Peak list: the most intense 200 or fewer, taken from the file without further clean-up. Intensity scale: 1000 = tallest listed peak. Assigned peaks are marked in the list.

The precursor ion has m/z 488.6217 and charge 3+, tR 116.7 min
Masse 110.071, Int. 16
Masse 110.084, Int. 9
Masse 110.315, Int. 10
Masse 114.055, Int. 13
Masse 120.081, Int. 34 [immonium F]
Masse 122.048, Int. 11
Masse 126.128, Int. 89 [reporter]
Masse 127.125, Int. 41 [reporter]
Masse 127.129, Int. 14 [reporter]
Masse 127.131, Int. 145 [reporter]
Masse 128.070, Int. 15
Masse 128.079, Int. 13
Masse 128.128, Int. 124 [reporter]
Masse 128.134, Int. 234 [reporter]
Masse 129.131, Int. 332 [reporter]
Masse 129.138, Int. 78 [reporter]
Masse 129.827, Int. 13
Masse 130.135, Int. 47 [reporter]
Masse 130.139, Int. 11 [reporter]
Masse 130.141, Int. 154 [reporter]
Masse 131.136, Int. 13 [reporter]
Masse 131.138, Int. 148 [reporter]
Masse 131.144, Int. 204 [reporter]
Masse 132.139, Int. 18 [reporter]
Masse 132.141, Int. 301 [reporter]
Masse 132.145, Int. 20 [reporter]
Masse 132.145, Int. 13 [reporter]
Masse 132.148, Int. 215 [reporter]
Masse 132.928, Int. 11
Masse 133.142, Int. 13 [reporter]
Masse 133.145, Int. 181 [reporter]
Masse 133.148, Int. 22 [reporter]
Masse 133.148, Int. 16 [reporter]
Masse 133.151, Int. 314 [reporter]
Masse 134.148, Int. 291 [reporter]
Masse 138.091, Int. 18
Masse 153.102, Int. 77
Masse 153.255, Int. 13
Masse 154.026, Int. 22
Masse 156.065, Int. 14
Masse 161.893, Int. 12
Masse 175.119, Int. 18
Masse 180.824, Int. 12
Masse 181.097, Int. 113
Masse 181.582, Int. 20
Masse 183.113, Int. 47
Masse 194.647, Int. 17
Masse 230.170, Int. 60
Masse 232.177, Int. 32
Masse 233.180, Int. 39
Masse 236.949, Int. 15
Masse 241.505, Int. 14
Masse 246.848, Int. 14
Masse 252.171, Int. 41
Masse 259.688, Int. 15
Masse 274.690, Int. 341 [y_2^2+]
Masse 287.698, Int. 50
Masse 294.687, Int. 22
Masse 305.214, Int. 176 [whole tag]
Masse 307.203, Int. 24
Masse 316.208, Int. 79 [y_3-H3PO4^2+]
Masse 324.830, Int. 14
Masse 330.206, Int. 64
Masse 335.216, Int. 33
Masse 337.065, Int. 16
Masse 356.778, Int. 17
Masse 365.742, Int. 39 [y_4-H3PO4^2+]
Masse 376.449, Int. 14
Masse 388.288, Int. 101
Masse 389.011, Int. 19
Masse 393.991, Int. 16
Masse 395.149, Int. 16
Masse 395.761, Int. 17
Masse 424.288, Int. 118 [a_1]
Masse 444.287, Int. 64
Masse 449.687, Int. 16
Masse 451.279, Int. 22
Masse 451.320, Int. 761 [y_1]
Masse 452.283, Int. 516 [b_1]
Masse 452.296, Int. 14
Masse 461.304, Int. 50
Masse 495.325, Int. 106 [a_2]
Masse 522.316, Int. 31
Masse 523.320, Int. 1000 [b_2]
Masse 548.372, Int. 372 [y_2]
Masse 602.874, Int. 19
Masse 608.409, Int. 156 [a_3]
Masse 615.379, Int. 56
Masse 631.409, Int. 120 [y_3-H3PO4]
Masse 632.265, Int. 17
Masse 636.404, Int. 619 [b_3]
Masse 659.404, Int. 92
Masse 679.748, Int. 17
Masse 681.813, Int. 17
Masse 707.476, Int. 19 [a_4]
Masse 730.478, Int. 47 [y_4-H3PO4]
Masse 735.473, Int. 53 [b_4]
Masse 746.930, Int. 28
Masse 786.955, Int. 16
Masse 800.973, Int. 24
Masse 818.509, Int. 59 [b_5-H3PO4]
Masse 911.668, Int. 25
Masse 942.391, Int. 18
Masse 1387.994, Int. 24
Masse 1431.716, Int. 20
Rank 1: [+304.2071]-FALVT[+79.9663]PK[+304.2071] (firm, 99%)
Modified residues: a TMTpro tag on the N-terminus, phosphorylation on T5 and a TMTpro tag on K7
Formula: C54[13C]14H113N10[15N]4O18P
Mass error: -0.9 ppm
Share of listed intensity explained: 82%
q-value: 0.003
Protein match: E3 SUMO-protein ligase RanBP2 (RANBP2, P49792)
Protein positions: 1408-1414
Protein's organism: Homo sapiens
Measured neutral mass: 1462.843 Da
Order not fixed by the main ion series: none

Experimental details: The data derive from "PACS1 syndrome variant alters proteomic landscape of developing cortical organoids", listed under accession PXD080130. The sample was sourced from Homo sapiens. Recorded for this sample: material: cortical organoids. Cleavage enzyme: trypsin. Fragmentation: HCD; instrument: Orbitrap Fusion Lumos.